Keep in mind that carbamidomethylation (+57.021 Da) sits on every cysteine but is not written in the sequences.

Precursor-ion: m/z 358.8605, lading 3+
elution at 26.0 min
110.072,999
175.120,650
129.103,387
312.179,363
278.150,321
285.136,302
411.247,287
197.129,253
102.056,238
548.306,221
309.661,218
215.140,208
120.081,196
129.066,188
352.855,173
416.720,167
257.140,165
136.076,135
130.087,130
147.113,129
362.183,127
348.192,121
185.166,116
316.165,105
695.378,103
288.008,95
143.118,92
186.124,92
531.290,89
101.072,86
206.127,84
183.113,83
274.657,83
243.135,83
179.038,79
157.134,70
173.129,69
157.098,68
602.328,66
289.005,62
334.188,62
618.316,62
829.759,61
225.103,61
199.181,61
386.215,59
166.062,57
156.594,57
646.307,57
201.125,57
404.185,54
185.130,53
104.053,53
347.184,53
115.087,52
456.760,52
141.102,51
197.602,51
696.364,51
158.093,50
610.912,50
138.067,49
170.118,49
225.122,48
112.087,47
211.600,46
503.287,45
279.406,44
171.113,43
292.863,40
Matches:
#1 EIHFHVHR [0.99]
Chemical formula: C49H71N17O11
Calculated monoisotopic mass: 1073.5519 Da
Precursor mass error: +7.2 ppm
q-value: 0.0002
Protein match: Lysocardiolipin acyltransferase 1 (LCLAT1, Q6UWP7)
Location: 280-287
Protein's organism: Homo sapiens
Observed mass: 1073.560 Da
Fragment ions:
H immonium: 110.072
y1: 175.120
y2: 312.179
y6+++: 278.150
int. HF: 285.136
y3: 411.247
a1: 102.056
y4: 548.306
a2: 215.140
F immonium: 120.081
prec-H2O+++: 352.855
y6++: 416.720
int. HF-CO: 257.140
b3-H2O: 362.183
y5++: 348.192
y5: 695.378
y3++: 206.127
y4++: 274.657
b2: 243.135
y2++: 156.594
b5-H2O: 646.307
y1-NH3: 158.093
b2-H2O: 225.122
R-NH3 immonium: 112.087

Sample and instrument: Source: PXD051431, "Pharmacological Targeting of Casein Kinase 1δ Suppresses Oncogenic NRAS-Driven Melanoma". The biological source of the sample is Homo sapiens. The study asks how oncogenic NRAS Q61 mutants are stabilised in melanoma and identifies CK1δ and the deubiquitinase USP46 as regulators. Tandem affinity purification coupled to mass spectrometry was used to find interactors of FLAG-S-tagged NRAS Q61R and USP46, compared with an empty vector control, in melanoma cells. Experimental condition: strain: SK-MEL-103; material: cells; treatment: bait: FLAG-S-NRAS Q61R; extract: tandem affinity purification (anti-FLAG then S-protein). Proteolysis was carried out with trypsin. Instrument used: Q Exactive. Fragmentation used: HCD.